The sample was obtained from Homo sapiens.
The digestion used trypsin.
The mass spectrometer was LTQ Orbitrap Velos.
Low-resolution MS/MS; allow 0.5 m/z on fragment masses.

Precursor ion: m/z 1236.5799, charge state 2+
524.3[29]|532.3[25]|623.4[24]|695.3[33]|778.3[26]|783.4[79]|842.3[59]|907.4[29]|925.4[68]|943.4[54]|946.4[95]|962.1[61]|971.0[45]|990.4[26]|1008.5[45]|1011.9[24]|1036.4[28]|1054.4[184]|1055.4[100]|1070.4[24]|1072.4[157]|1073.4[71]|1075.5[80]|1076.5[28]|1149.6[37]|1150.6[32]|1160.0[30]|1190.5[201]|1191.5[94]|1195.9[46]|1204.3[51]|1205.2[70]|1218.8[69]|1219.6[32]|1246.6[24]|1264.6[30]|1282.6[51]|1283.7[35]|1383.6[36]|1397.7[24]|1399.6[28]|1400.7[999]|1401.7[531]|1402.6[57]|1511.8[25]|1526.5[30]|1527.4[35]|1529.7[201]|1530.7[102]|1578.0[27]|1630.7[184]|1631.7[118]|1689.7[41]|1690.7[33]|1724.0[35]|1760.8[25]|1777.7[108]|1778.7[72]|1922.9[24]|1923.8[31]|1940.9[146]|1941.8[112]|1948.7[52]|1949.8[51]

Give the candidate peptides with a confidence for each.
GFEVVYM[+15.9949]TEPIDEYC[+57.0215]VQQLK[+8.0142]
Estimated confidence: 0.99
Close rivals: none close

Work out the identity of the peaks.
y4	524.3
y5	623.4
y6	783.4
y7	946.4
y8	1075.5
y9	1190.5
y11	1400.7
y12	1529.7
y13	1630.7
y14	1777.7
y15	1940.9
y15 2+	971.0
b5	532.3
b6	695.3
b7	842.3
b8	943.4
b9	1072.4
b11	1282.6
b12	1397.7
b14	1689.7
b16	1948.7
y11-NH3	1383.6
y12-H2O	1511.8
y14-NH3	1760.8
y15-H2O	1922.9
y15-NH3	1923.8
b8-H2O	925.4
b9-H2O	1054.4
b11-H2O	1264.6
b9-H2O isotope	1055.4
b9 isotope	1073.4
y8 isotope	1076.5
y9 isotope	1191.5
b11 isotope	1283.7
y11 isotope	1401.7
y12 isotope	1530.7
y13 isotope	1631.7
b14 isotope	1690.7
y14 isotope	1778.7
y15 isotope	1941.8
b16 isotope	1949.8

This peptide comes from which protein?
Heat shock protein HSP 90-beta (HSP90AB1, P08238), residues 507 to 526 (not unique: other genes encoding it, 1).